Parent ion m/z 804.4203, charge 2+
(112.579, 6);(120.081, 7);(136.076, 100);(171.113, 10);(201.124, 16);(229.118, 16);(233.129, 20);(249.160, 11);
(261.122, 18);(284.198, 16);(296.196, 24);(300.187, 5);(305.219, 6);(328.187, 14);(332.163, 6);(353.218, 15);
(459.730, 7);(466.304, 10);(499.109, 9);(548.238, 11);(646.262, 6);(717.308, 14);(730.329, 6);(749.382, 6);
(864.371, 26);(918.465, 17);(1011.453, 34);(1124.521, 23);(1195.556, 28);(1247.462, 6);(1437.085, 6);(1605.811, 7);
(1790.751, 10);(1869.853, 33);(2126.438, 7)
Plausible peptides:
#1 ISIVALFFAN[Ammonia-loss]GDTEK	0.70
#2 other	0.30
Precursor neutral mass: 1606.826 Da
Fragment annotation:
immonium F: 120.081
b2: 201.124
internal-IVA: 284.198
b3-18: 296.196
b5-18: 466.304
y6: 646.262
y7: 717.308
y8: 864.371
y9: 1011.453
y10: 1124.521
y11: 1195.556

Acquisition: Sample origin: Bacillus subtilis subsp. subtilis str. 168. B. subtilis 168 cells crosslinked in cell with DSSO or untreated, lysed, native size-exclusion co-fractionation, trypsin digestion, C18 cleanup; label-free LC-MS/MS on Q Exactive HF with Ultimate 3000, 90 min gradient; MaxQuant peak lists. Conditions of this sample: strain: 168. The enzyme used for digestion was trypsin.